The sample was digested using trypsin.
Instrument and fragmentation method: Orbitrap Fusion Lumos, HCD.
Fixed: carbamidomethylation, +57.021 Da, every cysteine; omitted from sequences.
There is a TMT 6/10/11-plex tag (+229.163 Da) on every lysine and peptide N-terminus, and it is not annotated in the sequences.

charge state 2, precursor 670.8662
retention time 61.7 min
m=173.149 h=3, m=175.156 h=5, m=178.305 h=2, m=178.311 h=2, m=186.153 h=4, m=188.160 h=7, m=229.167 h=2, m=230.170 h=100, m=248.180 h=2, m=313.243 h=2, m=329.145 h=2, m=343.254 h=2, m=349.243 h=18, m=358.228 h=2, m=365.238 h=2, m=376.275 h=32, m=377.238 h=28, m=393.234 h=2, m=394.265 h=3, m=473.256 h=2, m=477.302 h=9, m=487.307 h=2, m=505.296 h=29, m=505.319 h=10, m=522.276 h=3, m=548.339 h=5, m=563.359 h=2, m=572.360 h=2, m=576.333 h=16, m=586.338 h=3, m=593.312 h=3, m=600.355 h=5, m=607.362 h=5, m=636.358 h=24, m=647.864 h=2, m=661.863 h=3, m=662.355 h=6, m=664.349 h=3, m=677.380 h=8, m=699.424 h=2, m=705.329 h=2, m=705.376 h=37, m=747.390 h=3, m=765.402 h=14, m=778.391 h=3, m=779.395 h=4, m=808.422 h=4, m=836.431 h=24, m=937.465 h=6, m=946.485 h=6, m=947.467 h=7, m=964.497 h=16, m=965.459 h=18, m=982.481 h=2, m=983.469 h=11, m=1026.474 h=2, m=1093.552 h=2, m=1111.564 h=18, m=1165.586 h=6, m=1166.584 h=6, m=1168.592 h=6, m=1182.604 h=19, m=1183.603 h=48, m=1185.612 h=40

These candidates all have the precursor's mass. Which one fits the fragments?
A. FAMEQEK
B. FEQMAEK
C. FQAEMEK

It is C, FQAEMEK. For the b and y ions, the match counts are 6 for A, 6 for B and 10 for C.

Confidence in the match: 0.99
What each peak is: y1 = 376.275, y2 = 505.319, y3 = 636.358, y4 = 765.402, y6 = 964.497, b1 = 377.238, b2 = 505.296, b3 = 576.333, b4 = 705.376, b6 = 965.459, y2-H2O = 487.307, y4-H2O = 747.390, y6-H2O = 946.485, a1 = 349.243, a2 = 477.302, a3 = 548.339, a4 = 677.380, a6 = 937.465, p-H2O^2+ = 661.863, p-NH3^2+ = 662.355, internal QAE = 329.145, intact tag = 230.170